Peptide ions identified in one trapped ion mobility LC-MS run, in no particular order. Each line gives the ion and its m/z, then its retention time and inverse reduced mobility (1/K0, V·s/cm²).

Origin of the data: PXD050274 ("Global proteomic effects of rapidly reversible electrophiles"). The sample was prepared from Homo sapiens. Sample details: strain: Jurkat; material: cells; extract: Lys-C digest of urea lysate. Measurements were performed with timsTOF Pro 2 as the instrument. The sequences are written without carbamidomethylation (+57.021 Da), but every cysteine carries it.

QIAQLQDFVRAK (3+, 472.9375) RT 31.6 min; 1/K0 = 0.759
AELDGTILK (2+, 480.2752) RT 28.9 min; 1/K0 = 0.799
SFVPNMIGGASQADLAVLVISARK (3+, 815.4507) RT 46.0 min; 1/K0 = 1.019
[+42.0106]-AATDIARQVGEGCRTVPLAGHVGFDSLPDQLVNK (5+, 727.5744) RT 40.3 min; 1/K0 = 0.935
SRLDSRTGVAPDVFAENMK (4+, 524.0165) RT 29.4 min; 1/K0 = 0.840
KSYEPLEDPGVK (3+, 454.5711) RT 23.1 min; 1/K0 = 0.789
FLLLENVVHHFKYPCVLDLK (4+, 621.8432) RT 44.4 min; 1/K0 = 0.884
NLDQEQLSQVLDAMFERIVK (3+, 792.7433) RT 54.7 min; 1/K0 = 0.975
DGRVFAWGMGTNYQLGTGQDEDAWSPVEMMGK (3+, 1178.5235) RT 46.9 min; 1/K0 = 1.052
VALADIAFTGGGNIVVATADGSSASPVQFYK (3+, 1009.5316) RT 56.5 min; 1/K0 = 1.095
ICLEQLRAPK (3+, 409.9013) RT 27.6 min; 1/K0 = 0.712
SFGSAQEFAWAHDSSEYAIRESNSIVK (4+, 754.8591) RT 37.5 min; 1/K0 = 0.970
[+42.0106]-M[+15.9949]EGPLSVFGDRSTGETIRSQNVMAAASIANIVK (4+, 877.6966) RT 45.4 min; 1/K0 = 1.062
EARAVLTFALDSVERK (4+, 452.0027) RT 36.1 min; 1/K0 = 0.759
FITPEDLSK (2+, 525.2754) RT 31.0 min; 1/K0 = 0.819
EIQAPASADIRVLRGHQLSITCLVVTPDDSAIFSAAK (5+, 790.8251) RT 42.0 min; 1/K0 = 1.019
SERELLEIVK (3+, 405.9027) RT 30.4 min; 1/K0 = 0.734
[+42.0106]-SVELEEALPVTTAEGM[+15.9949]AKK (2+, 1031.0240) RT 37.8 min; 1/K0 = 1.181
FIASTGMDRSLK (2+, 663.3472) RT 24.8 min; 1/K0 = 0.980
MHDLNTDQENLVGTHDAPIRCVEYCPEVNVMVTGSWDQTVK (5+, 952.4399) RT 38.5 min; 1/K0 = 1.105
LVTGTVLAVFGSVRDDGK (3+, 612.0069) RT 41.0 min; 1/K0 = 0.910
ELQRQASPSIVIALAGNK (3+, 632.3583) RT 34.0 min; 1/K0 = 0.925
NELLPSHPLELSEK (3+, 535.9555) RT 31.6 min; 1/K0 = 0.877
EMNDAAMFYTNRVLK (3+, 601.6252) RT 34.0 min; 1/K0 = 0.876
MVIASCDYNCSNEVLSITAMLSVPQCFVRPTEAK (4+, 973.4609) RT 50.5 min; 1/K0 = 1.108
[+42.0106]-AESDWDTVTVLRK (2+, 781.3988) RT 36.0 min; 1/K0 = 1.043
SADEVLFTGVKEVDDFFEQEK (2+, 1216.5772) RT 49.2 min; 1/K0 = 1.266
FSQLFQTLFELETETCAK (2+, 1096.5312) RT 52.2 min; 1/K0 = 1.212
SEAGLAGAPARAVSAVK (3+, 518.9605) RT 26.0 min; 1/K0 = 0.861
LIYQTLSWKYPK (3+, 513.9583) RT 34.5 min; 1/K0 = 0.802
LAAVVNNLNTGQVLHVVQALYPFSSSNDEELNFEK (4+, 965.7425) RT 50.8 min; 1/K0 = 1.114
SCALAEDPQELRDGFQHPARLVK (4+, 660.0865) RT 30.5 min; 1/K0 = 0.905
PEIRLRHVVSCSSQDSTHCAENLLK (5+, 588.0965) RT 26.5 min; 1/K0 = 0.878
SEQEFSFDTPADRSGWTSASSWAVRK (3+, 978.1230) RT 35.6 min; 1/K0 = 1.063
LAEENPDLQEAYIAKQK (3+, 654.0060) RT 26.9 min; 1/K0 = 0.918
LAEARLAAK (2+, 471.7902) RT 17.6 min; 1/K0 = 0.817
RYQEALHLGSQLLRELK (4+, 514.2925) RT 35.5 min; 1/K0 = 0.784
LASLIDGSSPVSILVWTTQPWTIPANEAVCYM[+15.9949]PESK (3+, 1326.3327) RT 56.6 min; 1/K0 = 1.154
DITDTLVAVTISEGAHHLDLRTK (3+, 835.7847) RT 43.4 min; 1/K0 = 1.056
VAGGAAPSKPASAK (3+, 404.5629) RT 12.7 min; 1/K0 = 0.746
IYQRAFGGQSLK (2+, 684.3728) RT 22.8 min; 1/K0 = 0.971
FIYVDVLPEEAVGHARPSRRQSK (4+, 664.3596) RT 30.5 min; 1/K0 = 0.886
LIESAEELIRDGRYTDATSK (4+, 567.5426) RT 32.0 min; 1/K0 = 0.815
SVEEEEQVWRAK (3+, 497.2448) RT 24.6 min; 1/K0 = 0.748
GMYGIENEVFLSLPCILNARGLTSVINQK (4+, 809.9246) RT 53.4 min; 1/K0 = 0.995
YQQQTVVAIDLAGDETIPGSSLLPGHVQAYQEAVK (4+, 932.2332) RT 42.8 min; 1/K0 = 1.065